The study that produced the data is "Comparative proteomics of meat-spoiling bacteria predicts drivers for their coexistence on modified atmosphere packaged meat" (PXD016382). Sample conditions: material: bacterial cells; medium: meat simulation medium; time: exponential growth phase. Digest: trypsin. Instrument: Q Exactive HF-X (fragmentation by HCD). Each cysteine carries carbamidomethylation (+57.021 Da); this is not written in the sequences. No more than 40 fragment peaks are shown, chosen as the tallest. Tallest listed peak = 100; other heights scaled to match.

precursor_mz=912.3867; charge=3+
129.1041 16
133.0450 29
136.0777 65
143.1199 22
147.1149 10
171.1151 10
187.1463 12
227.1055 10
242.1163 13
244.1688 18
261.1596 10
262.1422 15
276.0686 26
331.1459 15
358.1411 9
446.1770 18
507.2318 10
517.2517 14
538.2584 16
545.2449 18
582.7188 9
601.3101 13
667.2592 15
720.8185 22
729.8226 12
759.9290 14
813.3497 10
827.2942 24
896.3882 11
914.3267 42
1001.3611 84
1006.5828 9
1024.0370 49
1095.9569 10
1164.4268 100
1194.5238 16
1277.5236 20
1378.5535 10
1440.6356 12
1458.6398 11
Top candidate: GLCDVGDGKYEYTIYSSCCNMDK
Confidence: secure, 99%
Not ruled out: none close
Modified residues: only the fixed ones | Calculated monoisotopic mass: 2734.1019 Da | Share of listed intensity explained: 75% | Backbone bonds with an ion: 15 of 22 | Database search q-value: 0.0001 | Species: Carnobacterium maltaromaticum | Residues the ladder does not order: G1-L2, G6-E11, N20-M21
Peak assignments: [(129.10, "y1-18"), (133.05, "imm C(cam)"), (136.08, "imm Y"), (143.12, "a2"), (147.11, "y1"), (171.12, "b2"), (262.14, "y2"), (276.07, "internal CD"), (331.15, "b3"), (446.18, "b4"), (507.23, "y4"), (517.25, "a5"), (545.24, "b5"), (582.72, "y9^2+"), (667.26, "y5"), (720.82, "b13-18^2+"), (729.82, "b13^2+"), (827.29, "y6"), (914.33, "y7"), (1001.36, "y8"), (1095.96, "y18^2+"), (1164.43, "y9"), (1194.52, "b11"), (1378.55, "y11"), (1440.64, "b13-18"), (1458.64, "b13")]